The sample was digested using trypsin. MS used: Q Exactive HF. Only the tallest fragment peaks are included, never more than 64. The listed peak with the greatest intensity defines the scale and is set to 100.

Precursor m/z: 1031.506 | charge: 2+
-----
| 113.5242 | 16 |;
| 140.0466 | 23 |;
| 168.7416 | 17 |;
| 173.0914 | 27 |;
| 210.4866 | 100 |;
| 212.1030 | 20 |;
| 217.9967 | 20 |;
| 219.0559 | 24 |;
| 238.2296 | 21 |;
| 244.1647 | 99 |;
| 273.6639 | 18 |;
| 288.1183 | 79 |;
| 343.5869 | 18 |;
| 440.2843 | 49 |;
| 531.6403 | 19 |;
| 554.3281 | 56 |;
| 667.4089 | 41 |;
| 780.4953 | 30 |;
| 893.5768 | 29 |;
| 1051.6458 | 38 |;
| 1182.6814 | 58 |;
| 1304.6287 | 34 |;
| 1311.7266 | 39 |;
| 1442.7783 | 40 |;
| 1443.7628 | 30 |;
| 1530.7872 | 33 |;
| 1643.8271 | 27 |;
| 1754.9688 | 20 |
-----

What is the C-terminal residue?
Lysine, written K.

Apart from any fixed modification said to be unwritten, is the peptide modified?
No reportable modification.

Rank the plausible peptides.
TADMNSMEMSALIINPVPK 99%

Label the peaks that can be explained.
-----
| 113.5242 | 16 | ?;
| 140.0466 | 23 | ?;
| 168.7416 | 17 | ?;
| 173.0914 | 27 | b2;
| 210.4866 | 100 | ?;
| 212.1030 | 20 | internal NP;
| 217.9967 | 20 | ?;
| 219.0559 | 24 | ?;
| 238.2296 | 21 | ?;
| 244.1647 | 99 | y2;
| 273.6639 | 18 | ?;
| 288.1183 | 79 | b3;
| 343.5869 | 18 | ?;
| 440.2843 | 49 | y4;
| 531.6403 | 19 | ?;
| 554.3281 | 56 | y5;
| 667.4089 | 41 | y6;
| 780.4953 | 30 | y7;
| 893.5768 | 29 | y8;
| 1051.6458 | 38 | y10;
| 1182.6814 | 58 | y11;
| 1304.6287 | 34 | ?;
| 1311.7266 | 39 | y12;
| 1442.7783 | 40 | y13;
| 1443.7628 | 30 | ?;
| 1530.7872 | 33 | ?;
| 1643.8271 | 27 | y15;
| 1754.9688 | 20 | ?
-----

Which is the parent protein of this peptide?
Uncharacterized protein LOC116295440 (LOC116295440, A0A6P8HRU5, Actinia tenebrosa), residues 1192 to 1210.

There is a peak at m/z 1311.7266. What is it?
m/z 1311.7266 is due to y12, that is, the last 12 residues (EMSALIINPVPK), charge 1+.

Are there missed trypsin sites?
Count: 0.